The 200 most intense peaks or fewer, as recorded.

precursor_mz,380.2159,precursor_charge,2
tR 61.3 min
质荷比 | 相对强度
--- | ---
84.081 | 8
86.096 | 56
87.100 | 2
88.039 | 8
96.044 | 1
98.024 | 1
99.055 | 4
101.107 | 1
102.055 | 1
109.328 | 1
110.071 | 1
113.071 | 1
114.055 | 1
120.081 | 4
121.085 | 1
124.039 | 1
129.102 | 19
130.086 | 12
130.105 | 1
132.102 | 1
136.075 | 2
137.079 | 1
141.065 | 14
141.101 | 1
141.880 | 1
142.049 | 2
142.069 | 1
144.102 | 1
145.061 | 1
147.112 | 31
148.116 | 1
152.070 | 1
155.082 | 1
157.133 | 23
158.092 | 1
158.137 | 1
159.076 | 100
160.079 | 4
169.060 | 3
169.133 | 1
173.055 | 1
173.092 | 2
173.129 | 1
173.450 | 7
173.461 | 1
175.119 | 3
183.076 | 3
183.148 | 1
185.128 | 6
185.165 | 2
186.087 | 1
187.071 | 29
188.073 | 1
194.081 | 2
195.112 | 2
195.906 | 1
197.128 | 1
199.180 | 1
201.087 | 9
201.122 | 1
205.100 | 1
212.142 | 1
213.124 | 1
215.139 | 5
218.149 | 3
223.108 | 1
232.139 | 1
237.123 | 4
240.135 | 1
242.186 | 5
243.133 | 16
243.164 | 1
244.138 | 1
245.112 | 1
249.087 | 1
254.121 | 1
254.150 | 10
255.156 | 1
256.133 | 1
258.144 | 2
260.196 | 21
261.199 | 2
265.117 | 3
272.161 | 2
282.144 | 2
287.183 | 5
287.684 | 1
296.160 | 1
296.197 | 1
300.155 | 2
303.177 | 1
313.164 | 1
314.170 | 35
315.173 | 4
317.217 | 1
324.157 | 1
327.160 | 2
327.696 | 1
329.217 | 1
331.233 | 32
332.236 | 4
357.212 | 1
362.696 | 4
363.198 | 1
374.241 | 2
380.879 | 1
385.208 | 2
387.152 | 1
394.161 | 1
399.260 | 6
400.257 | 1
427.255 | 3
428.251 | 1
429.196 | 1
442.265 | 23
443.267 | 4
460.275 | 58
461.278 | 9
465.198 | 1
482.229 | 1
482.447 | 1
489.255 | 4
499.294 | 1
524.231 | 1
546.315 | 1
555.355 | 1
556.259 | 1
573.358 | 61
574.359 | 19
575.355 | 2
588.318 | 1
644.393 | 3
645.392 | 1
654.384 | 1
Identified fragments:
147.112 y1 +K
260.196 y2 +L
331.233 y3 +A
460.275 y4 +E
573.358 y5 +L
287.183 y5 2+
644.393 y6 +A
187.071 b2 +DA
300.155 b3 +L
429.196 b4 +E
129.102 y1-H2O
130.086 y1-NH3
242.186 y2-H2O
442.265 y4-H2O
555.355 y5-H2O
169.060 b2-H2O
282.144 b3-H2O
88.039 a1
159.076 a2
272.161 a3
157.133 internal AL-CO
173.092 internal EA-CO
183.076 internal EA-H2O
185.128 internal AL
201.087 internal EA
215.139 internal LE-CO
243.133 internal LE
296.160 internal ALE-H2O
314.170 internal ALE
385.208 internal ALEA
427.255 internal LEAL
84.081 immonium K-NH3
86.096 immonium L/I
101.107 immonium K
102.055 immonium E
87.100 immonium L/I iso1
130.105 y1-H2O iso1
148.116 y1 iso1
158.137 internal AL-CO iso1
160.079 a2 iso1
188.073 b2 iso1
244.138 internal LE iso1
261.199 y2 iso1
287.684 y5 2+ iso1
315.173 internal ALE iso1
332.236 y3 iso1
443.267 y4-H2O iso1
461.278 y4 iso1
574.359 y5 iso1
645.392 y6 iso1
Likeliest peptide: DALEALK
How sure: about even
Next best: DAIEALK (about even)
Precursor neutral mass: 758.417 Da

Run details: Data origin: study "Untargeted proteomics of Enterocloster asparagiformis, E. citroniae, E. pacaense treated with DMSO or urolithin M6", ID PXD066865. Recorded for this sample: material: cell lysate; treatment: vehicle (DMSO); time: 4 h. The enzyme used for digestion was trypsin. The mass spectrometer used for acquisition was Orbitrap Fusion.